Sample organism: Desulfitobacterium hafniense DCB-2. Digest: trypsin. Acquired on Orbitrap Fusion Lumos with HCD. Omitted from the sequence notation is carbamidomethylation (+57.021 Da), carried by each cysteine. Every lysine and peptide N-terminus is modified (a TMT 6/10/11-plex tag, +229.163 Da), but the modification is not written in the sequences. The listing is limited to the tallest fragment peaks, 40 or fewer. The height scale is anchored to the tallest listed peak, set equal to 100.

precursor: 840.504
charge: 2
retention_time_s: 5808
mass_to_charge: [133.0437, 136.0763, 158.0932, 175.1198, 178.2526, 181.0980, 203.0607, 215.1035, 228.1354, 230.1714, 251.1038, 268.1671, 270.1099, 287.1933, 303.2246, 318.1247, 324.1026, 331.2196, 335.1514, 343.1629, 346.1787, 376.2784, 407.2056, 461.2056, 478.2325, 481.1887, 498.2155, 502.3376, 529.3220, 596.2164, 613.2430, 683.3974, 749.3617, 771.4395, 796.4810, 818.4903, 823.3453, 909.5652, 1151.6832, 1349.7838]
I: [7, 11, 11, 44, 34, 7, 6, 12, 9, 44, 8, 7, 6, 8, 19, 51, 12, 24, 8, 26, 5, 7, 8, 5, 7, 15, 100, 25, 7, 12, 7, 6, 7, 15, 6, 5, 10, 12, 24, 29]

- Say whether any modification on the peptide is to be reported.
  None.

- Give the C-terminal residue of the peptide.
  Arginine, symbol R.

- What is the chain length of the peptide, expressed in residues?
  Residues: 14.

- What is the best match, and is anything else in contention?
  TPTPGILPGDTLIR (99%)

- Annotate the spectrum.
  y1-NH3	158.09
y1	175.12
whole tag	230.17
int PGI	268.17
int PGD	270.11
a1	303.22
b1	331.22
y4	502.34
b3	529.32
b5	683.40
y7	771.44
b6	796.48
b7	909.57
y11	1151.68
y13	1349.78

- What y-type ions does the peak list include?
  y1, y4, y7, y11 and y13.

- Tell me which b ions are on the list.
  b1, b3, b5, b6 and b7.

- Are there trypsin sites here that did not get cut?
  None present.